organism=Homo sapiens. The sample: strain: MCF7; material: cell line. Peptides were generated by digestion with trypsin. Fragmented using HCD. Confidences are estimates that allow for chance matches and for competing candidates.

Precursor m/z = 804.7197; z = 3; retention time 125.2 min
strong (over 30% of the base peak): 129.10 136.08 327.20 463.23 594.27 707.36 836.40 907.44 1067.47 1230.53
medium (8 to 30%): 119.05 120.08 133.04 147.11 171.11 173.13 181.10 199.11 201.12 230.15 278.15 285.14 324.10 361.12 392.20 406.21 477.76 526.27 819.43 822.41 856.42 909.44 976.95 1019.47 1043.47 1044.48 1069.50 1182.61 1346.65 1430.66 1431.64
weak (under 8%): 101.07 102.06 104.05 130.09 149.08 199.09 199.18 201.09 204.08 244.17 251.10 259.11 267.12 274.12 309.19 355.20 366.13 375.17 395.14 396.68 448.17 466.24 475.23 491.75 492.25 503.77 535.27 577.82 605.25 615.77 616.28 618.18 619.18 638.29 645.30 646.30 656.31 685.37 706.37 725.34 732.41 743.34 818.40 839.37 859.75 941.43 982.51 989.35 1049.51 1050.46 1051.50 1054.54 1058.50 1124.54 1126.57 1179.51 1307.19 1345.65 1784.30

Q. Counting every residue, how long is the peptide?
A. Residue count: 21.

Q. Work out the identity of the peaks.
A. [(147.11, "y1 +K"), (278.15, "y2 +M"), (392.20, "y3 +N"), (463.23, "y4 +A"), (594.27, "y5 +M"), (707.36, "y6 +L"), (836.40, "y7 +E"), (907.44, "y8 +A"), (1067.47, "y9 +C[Carbamidomethyl]"), (1230.53, "y10 +Y"), (615.77, "y10^2+"), (1430.66, "y12 +SL"), (1043.47, "y18^2+"), (199.11, "b2 +PT"), (327.20, "b3 +K"), (732.41, "b7"), (819.43, "b8 +S"), (982.51, "b9 +Y"), (491.75, "b9^2+"), (535.27, "b10^2+ +S"), (1182.61, "b11 +L"), (129.10, "y1-H2O"), (130.09, "y1-NH3"), (375.17, "y3-NH3"), (818.40, "y7-H2O"), (1050.46, "y9-NH3"), (181.10, "b2-H2O"), (309.19, "b3-H2O"), (526.27, "b10-H2O^2+"), (171.11, "a2"), (173.13, "int. SL-CO"), (201.09, "int. AE"), (201.12, "int. SL"), (230.15, "int. TK"), (251.10, "int. SY"), (324.10, "int. YC[Carbamidomethyl]"), (395.14, "int. YC[Carbamidomethyl]A"), (406.21, "int. PPPN"), (448.17, "int. MANM"), (656.31, "int. PPPNSY"), (102.06, "immonium E"), (104.05, "immonium M"), (133.04, "immonium C(cam)"), (136.08, "immonium Y"), (492.25, "b9^2+ 13C"), (616.28, "y10^2+ 13C")]

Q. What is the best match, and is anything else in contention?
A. PTKPPPNSYSLYC[Carbamidomethyl]AELMANMK
Match confidence: 99%
Alternative assignments: none close

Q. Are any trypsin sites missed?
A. Count: 0.

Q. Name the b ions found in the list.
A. b2, b3, b7, b8, b9, b10 and b11.

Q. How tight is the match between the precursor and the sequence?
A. Taking 804.7181 as the calculated m/z, the error equals +2.0 ppm.

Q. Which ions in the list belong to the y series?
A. y1, y2, y3, y4, y5, y6, y7, y8, y9, y10, y12 and y18.